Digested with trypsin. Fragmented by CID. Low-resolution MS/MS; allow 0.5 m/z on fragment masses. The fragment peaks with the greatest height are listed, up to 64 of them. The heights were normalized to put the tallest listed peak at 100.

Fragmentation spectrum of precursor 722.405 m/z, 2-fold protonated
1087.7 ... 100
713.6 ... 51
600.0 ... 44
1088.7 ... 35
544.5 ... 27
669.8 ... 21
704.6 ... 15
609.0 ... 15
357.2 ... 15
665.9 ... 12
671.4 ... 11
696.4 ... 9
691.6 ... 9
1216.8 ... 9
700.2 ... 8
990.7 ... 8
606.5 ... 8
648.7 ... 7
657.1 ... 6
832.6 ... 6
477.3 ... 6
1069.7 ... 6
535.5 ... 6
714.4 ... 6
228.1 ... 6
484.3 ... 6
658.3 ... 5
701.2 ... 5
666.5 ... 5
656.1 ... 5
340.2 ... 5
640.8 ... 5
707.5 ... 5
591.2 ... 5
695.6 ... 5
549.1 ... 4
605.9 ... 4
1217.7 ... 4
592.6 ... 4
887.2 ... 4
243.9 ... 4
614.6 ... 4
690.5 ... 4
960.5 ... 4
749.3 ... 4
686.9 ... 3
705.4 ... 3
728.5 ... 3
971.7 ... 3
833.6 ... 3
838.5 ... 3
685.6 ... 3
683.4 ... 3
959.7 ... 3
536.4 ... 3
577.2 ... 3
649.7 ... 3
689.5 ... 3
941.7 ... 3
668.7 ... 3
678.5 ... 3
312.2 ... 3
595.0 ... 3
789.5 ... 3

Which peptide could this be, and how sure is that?
INEPGTIIETTKK (prob. 99%)

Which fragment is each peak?
b2 at 228.1; b3-NH3 at 340.2; b3 at 357.2; y4 at 477.3; y10^2 at 544.5; y11-H2O^2 at 600.0; y5 at 606.5; y11^2 at 609.0; y12^2 at 665.9; b7-H2O at 707.5; parent-H2O^2 at 713.6; y7 at 832.6; y7 M+1 at 833.6; b8 at 838.5; y9 at 990.7; y10-H2O at 1069.7; y10 at 1087.7; y10 M+1 at 1088.7; y11 at 1216.8; y11 M+1 at 1217.7

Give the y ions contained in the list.
y4, y5, y7, y9, y10, y11 and y12.